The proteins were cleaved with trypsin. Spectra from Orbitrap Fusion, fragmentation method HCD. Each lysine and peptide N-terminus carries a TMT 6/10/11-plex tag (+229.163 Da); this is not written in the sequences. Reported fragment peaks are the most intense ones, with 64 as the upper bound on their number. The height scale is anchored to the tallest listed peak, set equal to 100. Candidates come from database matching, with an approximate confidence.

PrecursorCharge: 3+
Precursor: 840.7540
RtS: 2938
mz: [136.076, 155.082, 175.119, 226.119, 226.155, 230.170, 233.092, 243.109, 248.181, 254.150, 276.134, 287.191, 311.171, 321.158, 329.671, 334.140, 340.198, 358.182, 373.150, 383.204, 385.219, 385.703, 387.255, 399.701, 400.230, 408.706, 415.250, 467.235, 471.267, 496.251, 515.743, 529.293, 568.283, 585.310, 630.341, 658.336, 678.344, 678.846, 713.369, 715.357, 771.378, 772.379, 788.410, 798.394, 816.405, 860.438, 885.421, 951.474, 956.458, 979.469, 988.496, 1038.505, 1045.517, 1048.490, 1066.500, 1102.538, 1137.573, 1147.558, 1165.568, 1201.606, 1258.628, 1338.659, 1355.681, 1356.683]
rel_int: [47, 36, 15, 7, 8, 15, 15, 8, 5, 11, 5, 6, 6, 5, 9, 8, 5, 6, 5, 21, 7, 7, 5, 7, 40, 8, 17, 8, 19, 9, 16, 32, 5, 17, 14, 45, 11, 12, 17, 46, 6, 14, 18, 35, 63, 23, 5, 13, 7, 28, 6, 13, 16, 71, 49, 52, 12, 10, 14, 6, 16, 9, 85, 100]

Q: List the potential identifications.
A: GQNEGTYSVPGVGGQFQNAPQR (confident, 99%)

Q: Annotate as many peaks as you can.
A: immonium Y 136.076, internal PG 155.082, y1 175.119, internal PQ 226.119, tag ion 230.170, internal QN 243.109, internal VPG 254.150, internal QF 276.134, b1 287.191, internal PGVG 311.171, y3-NH3 383.204, a2 387.255, y3 400.230, b2 415.250, y4 471.267, internal PGVGGQ 496.251, b3 529.293, y5-NH3 568.283, y5 585.310, a4 630.341, b4 658.336, y13^2+ 678.344, y13^2+ iso1 678.846, y6 713.369, b5 715.357, a6 788.410, b6-H2O 798.394, b6 816.405, y7 860.438, a7 951.474, b7 979.469, y8 988.496, a8 1038.505, y9 1045.517, b8-H2O 1048.490, b8 1066.500, y10 1102.538, a9 1137.573, b9-H2O 1147.558, b9 1165.568, y11 1201.606, y12 1258.628, y13-NH3 1338.659, y13 1355.681, y13 iso1 1356.683